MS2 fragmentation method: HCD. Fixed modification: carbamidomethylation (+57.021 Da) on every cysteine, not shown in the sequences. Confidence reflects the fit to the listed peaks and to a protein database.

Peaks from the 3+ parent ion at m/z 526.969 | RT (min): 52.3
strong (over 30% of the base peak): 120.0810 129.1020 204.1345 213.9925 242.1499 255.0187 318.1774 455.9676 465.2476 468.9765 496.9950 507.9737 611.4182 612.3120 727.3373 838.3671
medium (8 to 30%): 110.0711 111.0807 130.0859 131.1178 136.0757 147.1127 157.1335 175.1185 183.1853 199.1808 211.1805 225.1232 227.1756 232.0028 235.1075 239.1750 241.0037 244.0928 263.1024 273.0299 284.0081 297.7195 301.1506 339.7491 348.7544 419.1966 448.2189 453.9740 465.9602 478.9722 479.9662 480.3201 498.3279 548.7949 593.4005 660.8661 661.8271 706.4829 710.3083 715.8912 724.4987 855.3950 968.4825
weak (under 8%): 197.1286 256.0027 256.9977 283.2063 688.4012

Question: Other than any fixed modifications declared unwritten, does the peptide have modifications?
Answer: Negative.

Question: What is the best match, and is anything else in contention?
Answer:
#1 KIQKLLQDFFNGK: firm, 99%

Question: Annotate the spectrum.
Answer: 120.0810 (imm(F)), 129.1020 (y1-H2O), 130.0859 (y1-NH3), 147.1127 (y1), 199.1808 (internal-LL-CO), 204.1345 (y2), 227.1756 (internal-LL), 235.1075 (internal-DF-CO), 242.1499 (internal-IQ), 244.0928 (internal-QD), 263.1024 (internal-DF), 301.1506 (y3-NH3), 318.1774 (y3), 419.1966 (y7-H2O 2+), 448.2189 (y4-NH3), 465.2476 (y4), 480.3201 (b4-H2O), 611.4182 (b5), 612.3120 (y5), 688.4012 (b11 2+), 710.3083 (y6-NH3), 724.4987 (b6), 727.3373 (y6), 838.3671 (y7-NH3), 855.3950 (y7), 968.4825 (y8)

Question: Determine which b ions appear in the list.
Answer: b5, b6 and b11.